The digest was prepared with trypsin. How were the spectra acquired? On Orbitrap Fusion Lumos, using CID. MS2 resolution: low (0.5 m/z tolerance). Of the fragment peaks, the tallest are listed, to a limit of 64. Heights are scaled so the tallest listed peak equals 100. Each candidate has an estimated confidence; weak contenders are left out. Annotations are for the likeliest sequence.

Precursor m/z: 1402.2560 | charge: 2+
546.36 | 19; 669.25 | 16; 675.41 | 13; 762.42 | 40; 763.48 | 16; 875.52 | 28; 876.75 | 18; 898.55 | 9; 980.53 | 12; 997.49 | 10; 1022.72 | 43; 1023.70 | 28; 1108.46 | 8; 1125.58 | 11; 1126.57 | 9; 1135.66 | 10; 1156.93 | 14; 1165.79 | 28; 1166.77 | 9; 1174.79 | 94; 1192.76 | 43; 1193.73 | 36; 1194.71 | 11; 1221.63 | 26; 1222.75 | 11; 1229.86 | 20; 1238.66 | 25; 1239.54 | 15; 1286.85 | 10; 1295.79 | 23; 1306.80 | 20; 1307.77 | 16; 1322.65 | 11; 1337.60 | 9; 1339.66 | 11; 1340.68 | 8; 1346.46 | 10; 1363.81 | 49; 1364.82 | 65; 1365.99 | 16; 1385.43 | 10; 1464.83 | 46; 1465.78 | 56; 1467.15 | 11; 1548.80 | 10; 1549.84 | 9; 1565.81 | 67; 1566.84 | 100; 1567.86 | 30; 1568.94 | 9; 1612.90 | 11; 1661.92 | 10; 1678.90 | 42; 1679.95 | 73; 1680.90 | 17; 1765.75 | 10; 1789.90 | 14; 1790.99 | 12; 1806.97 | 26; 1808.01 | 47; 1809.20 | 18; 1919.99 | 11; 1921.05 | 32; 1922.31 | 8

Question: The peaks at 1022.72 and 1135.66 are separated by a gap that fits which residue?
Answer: Observed 112.94, residue mass 113.08, matched to leucine or isoleucine (L/I).

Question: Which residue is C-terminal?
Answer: The residue is lysine (K).

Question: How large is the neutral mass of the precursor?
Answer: Taking the proton mass 1.00728 off the m/z and then multiplying by 2 gives 2802.497 Da.

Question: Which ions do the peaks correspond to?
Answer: y3 = 546.36; b6 = 669.25; y4 = 675.41; y5 = 762.42; y5 isotope = 763.48; y6 = 875.52; b9-NH3 = 980.53; b9 = 997.49; y7 = 1022.72; y7 isotope = 1023.70; b10-NH3 = 1108.46; b10 = 1125.58; b10 isotope = 1126.57; y8 = 1135.66; y9 = 1192.76; y9 isotope = 1193.73; b11-NH3 = 1221.63; b11-NH3 isotope = 1222.75; b11 = 1238.66; b11 isotope = 1239.54; y10 = 1306.80; y10 isotope = 1307.77; b12-NH3 = 1322.65; b12 = 1339.66; b12 isotope = 1340.68; y11 = 1363.81; y12 = 1464.83; y13 = 1565.81; y14-NH3 = 1661.92; y14 = 1678.90; y15 = 1806.97; y16 = 1919.99

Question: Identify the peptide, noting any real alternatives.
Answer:
* TLNQPDSQLQLTTGNGLFLSEGLK[TMT6plex], probability 0.99

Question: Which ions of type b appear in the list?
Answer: b6, b9, b10, b11 and b12.

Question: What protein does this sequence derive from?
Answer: Alpha-1-antitrypsin (SERPINA1, P01009), residues 126 to 149.

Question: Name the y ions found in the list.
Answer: y3, y4, y5, y6, y7, y8, y9, y10, y11, y12, y13, y14, y15 and y16.